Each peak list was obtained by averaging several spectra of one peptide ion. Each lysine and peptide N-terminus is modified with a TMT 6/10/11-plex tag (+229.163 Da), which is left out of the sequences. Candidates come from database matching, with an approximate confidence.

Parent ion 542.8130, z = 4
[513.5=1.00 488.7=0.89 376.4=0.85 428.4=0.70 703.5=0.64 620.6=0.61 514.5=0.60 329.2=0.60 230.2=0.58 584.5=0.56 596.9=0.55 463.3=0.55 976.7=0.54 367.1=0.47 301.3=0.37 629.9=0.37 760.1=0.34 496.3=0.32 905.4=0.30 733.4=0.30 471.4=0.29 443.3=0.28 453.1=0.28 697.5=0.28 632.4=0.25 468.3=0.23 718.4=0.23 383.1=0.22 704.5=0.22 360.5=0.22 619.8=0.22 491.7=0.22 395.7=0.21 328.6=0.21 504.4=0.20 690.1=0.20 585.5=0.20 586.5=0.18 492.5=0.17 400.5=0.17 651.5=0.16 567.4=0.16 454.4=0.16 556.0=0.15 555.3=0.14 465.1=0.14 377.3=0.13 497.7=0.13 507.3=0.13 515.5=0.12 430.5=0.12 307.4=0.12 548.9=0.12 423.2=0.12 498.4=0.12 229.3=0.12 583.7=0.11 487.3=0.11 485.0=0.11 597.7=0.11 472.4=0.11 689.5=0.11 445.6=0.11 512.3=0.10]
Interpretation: GVYAIGDAIPGPMLAHK
Probability correct: 0.99
Mods: only the fixed ones
Chemical formula: C94[13C]8H164N22[15N]2O25S
Cleavages seen: 10 of 16
Order taken from the database: G1-A4, I9-G11, P12-M13
Labelled peaks:
[513.5=1.00(y2) 488.7=0.89(b8^2) 376.4=0.85(y1) 428.4=0.70(?) 703.5=0.64(?) 620.6=0.61(b4) 514.5=0.60(?) 329.2=0.60(?) 230.2=0.58(?) 584.5=0.56(y3) 596.9=0.55(y9^2) 463.3=0.55(y6^2) 976.7=0.54(b8) 367.1=0.47(?) 301.3=0.37(?) 629.9=0.37(?) 760.1=0.34(?) 496.3=0.32(?) 905.4=0.30(b7) 733.4=0.30(b5) 471.4=0.29(?) 443.3=0.28(?) 453.1=0.28(?) 697.5=0.28(y4) 632.4=0.25(y10^2) 468.3=0.23(?) 718.4=0.23(y12^2) 383.1=0.22(?) 704.5=0.22(?) 360.5=0.22(?) 619.8=0.22(?) 491.7=0.22(?) 395.7=0.21(?) 328.6=0.21(?) 504.4=0.20(?) 690.1=0.20(y11^2) 585.5=0.20(y3 13C) 586.5=0.18(?) 492.5=0.17(?) 400.5=0.17(?) 651.5=0.16(?) 567.4=0.16(y3-17) 454.4=0.16(?) 556.0=0.15(?) 555.3=0.14(?) 465.1=0.14(?) 377.3=0.13(y1 13C) 497.7=0.13(?) 507.3=0.13(?) 515.5=0.12(?) 430.5=0.12(?) 307.4=0.12(?) 548.9=0.12(?) 423.2=0.12(?) 498.4=0.12(?) 229.3=0.12(?) 583.7=0.11(?) 487.3=0.11(?) 485.0=0.11(?) 597.7=0.11(?) 472.4=0.11(?) 689.5=0.11(?) 445.6=0.11(?) 512.3=0.10(?)]

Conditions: Organism: Zea mays. Fragmentation technique: CID. Fragments were measured at unit resolution, so match them within 0.5 m/z.